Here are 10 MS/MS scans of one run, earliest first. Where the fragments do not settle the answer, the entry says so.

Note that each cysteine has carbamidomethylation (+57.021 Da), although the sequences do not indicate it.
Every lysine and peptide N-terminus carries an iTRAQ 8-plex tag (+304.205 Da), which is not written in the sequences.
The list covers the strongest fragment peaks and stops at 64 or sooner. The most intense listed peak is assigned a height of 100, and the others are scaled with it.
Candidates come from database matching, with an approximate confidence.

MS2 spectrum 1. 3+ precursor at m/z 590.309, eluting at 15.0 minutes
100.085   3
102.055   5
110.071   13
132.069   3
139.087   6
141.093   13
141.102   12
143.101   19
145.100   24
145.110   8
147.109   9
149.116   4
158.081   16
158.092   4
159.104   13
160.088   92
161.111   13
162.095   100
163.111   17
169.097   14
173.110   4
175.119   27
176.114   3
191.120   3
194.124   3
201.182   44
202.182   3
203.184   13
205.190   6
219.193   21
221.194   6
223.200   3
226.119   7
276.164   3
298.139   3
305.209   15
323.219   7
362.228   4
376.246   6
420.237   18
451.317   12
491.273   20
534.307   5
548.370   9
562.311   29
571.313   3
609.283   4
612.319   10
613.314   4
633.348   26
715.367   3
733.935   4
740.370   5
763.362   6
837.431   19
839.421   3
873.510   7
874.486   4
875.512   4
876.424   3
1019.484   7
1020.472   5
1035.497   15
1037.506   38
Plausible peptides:
#1 DAAAPAEPQAQHTR selected as M+2 0.99
Peak annotations: {"E immonium": 102.055, "H immonium": 110.071, "y(1)-NH3": 158.092, "y(1)": 175.119, "y(2)": 276.164, "int(PAE)": 298.139, "whole tag": 305.209, "b(1)": 420.237, "b(2)": 491.273, "b(3)": 562.311, "y(5)": 612.319, "b(4)": 633.348, "y(6)": 740.370, "y(7)": 837.431, "y(9)-H2O": 1019.484, "y(9)-NH3": 1020.472, "y(9)": 1037.506}

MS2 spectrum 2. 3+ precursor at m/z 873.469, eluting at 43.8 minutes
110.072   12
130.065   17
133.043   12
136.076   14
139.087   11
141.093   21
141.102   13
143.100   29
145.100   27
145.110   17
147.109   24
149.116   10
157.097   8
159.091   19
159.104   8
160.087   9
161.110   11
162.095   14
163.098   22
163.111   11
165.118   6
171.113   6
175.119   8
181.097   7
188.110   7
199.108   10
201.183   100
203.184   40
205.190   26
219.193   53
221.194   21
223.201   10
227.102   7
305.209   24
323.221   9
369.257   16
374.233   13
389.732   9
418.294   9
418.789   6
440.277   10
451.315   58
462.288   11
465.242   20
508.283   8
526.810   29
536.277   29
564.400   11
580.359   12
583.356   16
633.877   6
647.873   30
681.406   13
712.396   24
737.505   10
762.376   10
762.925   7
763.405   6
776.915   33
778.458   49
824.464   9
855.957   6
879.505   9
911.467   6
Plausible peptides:
#1 KGEELEEEWTPTEK selected as M+1 0.99
Peak annotations: {"W immonium": 159.091, "whole tag": 305.209, "b(1)++": 369.257, "y(4)++": 389.732, "y(1)": 451.315, "b(3)++": 462.288, "b(4)++": 526.810, "y(2)": 580.359, "b(5)++": 583.356, "b(6)++": 647.873, "y(3)": 681.406, "b(7)++": 712.396, "b(1)": 737.505, "b(8)++": 776.915, "y(4)": 778.458, "y(5)": 879.505, "b(10)-H2O++": 911.467}

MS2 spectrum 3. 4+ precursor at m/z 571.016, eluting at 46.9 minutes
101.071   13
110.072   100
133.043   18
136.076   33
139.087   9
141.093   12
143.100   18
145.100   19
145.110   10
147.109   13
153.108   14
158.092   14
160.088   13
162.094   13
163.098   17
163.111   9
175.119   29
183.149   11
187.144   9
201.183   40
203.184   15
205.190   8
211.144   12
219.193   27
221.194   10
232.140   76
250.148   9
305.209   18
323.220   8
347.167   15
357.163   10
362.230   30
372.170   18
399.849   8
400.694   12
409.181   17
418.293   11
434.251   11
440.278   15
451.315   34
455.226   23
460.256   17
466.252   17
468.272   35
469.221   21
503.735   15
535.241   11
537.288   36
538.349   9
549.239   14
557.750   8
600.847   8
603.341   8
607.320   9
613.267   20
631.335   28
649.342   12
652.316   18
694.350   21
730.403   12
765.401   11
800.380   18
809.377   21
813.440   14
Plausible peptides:
#1 GHGEDHCQFVDSFLDGR selected as M+1 0.99
Peak annotations: {"Q immonium": 101.071, "H immonium": 110.072, "C(cam) immonium": 133.043, "y(1)-NH3": 158.092, "y(1)": 175.119, "y(2)": 232.140, "b(2)++": 250.148, "whole tag": 305.209, "y(3)": 347.167, "b(1)": 362.230, "b(5)++": 400.694, "b(8)+++": 409.181, "y(4)": 460.256, "b(6)++": 469.221, "b(7)++": 549.239, "y(5)": 607.320, "b(8)++": 613.267, "y(6)": 694.350, "b(5)": 800.380, "y(7)": 809.377}

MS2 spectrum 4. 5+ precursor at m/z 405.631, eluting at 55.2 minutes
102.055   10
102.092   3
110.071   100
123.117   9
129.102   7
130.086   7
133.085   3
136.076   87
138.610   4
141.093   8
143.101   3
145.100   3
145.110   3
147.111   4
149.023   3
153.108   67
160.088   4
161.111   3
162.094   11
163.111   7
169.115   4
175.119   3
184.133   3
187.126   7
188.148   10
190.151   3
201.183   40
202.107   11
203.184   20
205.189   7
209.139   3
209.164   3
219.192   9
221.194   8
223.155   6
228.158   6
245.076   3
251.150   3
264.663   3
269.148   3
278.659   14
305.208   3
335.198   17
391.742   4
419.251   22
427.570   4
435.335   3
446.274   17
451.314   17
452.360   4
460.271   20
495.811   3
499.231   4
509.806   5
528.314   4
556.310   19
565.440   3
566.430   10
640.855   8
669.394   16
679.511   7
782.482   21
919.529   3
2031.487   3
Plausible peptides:
#1 NHLLHVFDEYK selected as M+1 0.99
Peak annotations: {"E immonium": 102.055, "H immonium": 110.071, "Y immonium": 136.076, "int(HL-CO)": 223.155, "int(DE)": 245.076, "int(HL)": 251.150, "b(2)++": 278.659, "whole tag": 305.208, "b(3)++": 335.198, "b(4)++": 391.742, "b(1)": 419.251, "b(8)+++": 427.570, "y(1)": 451.314, "b(5)++": 460.271, "b(6)++": 509.806, "a(2)": 528.314, "b(2)": 556.310, "b(8)++": 640.855, "b(3)": 669.394, "b(4)": 782.482, "b(5)": 919.529}

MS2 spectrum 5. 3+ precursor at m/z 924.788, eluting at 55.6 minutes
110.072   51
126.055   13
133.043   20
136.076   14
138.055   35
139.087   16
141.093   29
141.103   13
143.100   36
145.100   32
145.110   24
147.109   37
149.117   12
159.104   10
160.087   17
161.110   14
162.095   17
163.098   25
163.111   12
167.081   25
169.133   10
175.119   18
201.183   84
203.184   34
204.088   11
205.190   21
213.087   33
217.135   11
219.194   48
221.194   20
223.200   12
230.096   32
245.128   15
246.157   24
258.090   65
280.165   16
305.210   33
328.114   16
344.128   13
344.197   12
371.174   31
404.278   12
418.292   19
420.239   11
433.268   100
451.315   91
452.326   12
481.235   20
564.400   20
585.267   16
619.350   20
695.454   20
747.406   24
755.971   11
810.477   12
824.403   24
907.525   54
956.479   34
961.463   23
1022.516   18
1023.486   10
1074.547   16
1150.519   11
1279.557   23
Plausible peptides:
#1 QWQCDQEPCLVDPDMIK selected as M+2 0.99
Peak annotations: {"C(cam) immonium": 133.043, "whole tag": 305.210, "int(DPD)": 328.114, "int(PDM)": 344.128, "int(PCL)": 371.174, "b(1)": 433.268, "y(1)": 451.315, "y(2)": 564.400, "int(PCLVD)": 585.267, "b(2)": 619.350, "y(3)": 695.454, "b(3)": 747.406, "y(4)": 810.477, "y(5)": 907.525, "b(6)": 1150.519, "b(7)": 1279.557}

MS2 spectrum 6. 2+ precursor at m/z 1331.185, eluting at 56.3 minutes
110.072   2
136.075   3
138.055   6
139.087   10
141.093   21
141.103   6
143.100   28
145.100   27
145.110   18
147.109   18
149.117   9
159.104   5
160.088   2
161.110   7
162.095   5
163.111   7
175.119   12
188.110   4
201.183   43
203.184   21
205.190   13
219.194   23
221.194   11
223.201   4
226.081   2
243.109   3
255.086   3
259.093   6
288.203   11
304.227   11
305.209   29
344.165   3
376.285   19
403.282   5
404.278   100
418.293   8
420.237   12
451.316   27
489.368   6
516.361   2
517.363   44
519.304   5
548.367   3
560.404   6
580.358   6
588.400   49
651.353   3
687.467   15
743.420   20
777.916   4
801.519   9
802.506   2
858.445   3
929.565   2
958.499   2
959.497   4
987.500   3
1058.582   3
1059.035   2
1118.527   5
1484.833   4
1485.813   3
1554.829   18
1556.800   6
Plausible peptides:
#1 VLAVNQENEQLMEDYEK selected as M+1 0.98
Peak annotations: {"Y immonium": 136.075, "int(NQ)": 243.109, "whole tag": 305.209, "a(1)": 376.285, "b(1)": 404.278, "y(1)": 451.316, "a(2)": 489.368, "b(2)": 517.363, "a(3)": 560.404, "y(2)": 580.358, "b(3)": 588.400, "b(4)": 687.467, "y(3)": 743.420, "y(4)": 858.445, "b(6)": 929.565, "y(6)": 1118.527}

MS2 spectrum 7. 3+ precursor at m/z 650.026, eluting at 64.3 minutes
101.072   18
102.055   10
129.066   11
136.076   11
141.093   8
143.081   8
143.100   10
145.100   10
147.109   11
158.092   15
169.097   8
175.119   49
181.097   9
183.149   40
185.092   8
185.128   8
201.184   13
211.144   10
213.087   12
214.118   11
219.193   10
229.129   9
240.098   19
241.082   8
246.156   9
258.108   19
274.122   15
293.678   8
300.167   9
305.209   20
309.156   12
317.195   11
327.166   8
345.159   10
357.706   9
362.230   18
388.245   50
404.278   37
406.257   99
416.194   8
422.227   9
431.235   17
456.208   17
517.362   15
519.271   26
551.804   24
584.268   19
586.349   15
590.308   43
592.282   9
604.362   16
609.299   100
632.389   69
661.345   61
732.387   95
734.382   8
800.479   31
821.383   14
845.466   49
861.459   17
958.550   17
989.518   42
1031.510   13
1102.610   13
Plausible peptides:
#1 TPTQEQLLAAAMAAAR selected as M+1 0.99
Peak annotations: {"Q immonium": 101.072, "E immonium": 102.055, "int(AA)": 143.081, "y(1)-NH3": 158.092, "y(1)": 175.119, "int(LA)": 185.128, "int(AAA)": 214.118, "y(2)-NH3": 229.129, "int(QE-H2O)": 240.098, "y(2)": 246.156, "int(QE)": 258.108, "int(AAM)": 274.122, "y(3)-NH3": 300.167, "int(PTQ-H2O)": 309.156, "y(3)": 317.195, "int(PTQ)": 327.166, "int(AAAM)": 345.159, "b(1)": 406.257, "int(PTQE)": 456.208, "y(5)": 519.271, "int(PTQEQ)": 584.268, "b(3)-H2O": 586.349, "y(6)": 590.308, "b(3)": 604.362, "y(7)": 661.345, "y(8)": 732.387, "y(9)": 845.466, "b(5)": 861.459, "y(10)": 958.550, "b(6)": 989.518, "b(7)": 1102.610}

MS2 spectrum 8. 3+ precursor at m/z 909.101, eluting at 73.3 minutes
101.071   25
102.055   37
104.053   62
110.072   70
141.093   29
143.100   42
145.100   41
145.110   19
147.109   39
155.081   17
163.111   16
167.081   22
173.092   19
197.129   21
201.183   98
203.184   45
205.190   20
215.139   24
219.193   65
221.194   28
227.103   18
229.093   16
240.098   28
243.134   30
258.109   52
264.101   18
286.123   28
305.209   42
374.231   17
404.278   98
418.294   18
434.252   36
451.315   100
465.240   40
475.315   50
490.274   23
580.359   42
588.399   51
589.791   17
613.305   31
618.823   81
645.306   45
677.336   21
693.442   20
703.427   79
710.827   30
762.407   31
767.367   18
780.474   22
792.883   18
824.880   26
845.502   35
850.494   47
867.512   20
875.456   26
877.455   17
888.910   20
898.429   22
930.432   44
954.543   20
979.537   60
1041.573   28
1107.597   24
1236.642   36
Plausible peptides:
#1 EENLSM[+15.9949]HQMLDQTLLELNNM selected as M+2 0.50
#2 EENLSM[+15.9949]HQMLDQTLLELN[+0.9840]NM selected as M+1 0.25
#3 EENLSM[+15.9949]HQMLDQTLLELNN[+0.9840]M selected as M+1 0.05
Peak annotations (first sequence): {"Q immonium": 101.071, "E immonium": 102.055, "M immonium": 104.053, "H immonium": 110.072, "y(2)": 264.101, "whole tag": 305.209, "b(1)": 434.252, "b(8)++": 645.306, "b(3)": 677.336, "b(9)++": 710.827, "b(10)++": 767.367, "b(11)++": 824.880, "b(5)": 877.455, "b(12)++": 888.910, "b(13)-H2O++": 930.432}

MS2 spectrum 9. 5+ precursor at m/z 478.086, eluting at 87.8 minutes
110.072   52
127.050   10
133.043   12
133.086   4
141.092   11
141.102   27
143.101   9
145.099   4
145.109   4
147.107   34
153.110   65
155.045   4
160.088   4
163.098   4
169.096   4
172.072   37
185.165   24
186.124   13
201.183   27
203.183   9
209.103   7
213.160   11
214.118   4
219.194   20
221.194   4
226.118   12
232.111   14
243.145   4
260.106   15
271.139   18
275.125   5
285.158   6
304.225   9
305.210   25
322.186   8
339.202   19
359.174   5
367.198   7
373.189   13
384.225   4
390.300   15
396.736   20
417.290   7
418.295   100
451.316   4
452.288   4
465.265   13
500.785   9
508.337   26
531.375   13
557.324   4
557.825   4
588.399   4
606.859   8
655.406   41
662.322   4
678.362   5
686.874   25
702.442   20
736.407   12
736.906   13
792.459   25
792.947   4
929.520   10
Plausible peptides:
#1 LLGNVLVCVLAHHFGK selected as M+1 0.99
Peak annotations: {"H immonium": 110.072, "C(cam) immonium": 133.043, "int(GN)": 172.072, "int(VL-CO)": 185.165, "int(NV-CO)": 186.124, "int(AH)": 209.103, "int(VL)": 213.160, "int(NV)": 214.118, "int(VC-CO)": 232.111, "int(VC)": 260.106, "int(GNV)": 271.139, "int(HH)": 275.125, "whole tag": 305.210, "int(LAH)": 322.186, "int(VCV)": 359.174, "int(LVC)": 373.189, "int(LGNV)": 384.225, "a(1)": 390.300, "y(4)++": 396.736, "b(1)": 418.295, "y(1)": 451.316, "y(5)++": 465.265, "y(6)++": 500.785, "y(2)": 508.337, "b(2)": 531.375, "y(7)++": 557.324, "y(7)++ iso1": 557.825, "b(3)": 588.399, "y(8)++": 606.859, "y(3)": 655.406, "y(9)-NH3++": 678.362, "y(9)++": 686.874, "b(4)": 702.442, "y(10)++": 736.407, "y(10)++ iso1": 736.906, "y(4)": 792.459, "y(11)++": 792.947, "y(5)": 929.520}

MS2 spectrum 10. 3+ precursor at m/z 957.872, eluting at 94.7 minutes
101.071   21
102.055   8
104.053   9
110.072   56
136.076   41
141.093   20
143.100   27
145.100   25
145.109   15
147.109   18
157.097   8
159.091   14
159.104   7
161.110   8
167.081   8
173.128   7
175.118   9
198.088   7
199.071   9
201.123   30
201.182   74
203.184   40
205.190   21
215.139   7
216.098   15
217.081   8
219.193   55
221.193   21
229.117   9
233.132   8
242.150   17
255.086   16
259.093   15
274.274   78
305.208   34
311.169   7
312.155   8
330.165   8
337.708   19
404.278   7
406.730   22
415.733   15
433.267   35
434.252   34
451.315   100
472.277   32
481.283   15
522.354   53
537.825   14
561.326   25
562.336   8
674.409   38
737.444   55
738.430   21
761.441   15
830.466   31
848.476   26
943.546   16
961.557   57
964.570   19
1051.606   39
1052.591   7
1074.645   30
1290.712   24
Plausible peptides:
#1 QQLSSLITDLQSSISNLSQAK selected as M+2 0.95
Peak annotations: {"Q immonium": 101.071, "int(ITD-H2O)": 312.155, "int(ITD)": 330.165, "b(1)": 433.267, "y(1)": 451.315, "y(2)": 522.354, "b(2)": 561.326, "b(3)": 674.409, "y(4)": 737.444, "b(4)": 761.441, "b(5)-H2O": 830.466, "b(5)": 848.476, "b(6)-H2O": 943.546, "b(6)": 961.557, "y(6)": 964.570, "y(7)": 1051.606, "b(7)": 1074.645, "b(9)": 1290.712}

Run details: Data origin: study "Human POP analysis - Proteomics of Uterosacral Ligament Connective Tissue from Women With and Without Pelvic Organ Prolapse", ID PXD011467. The sample comes from Homo sapiens. The protease used was trypsin. Data acquired on Q Exactive.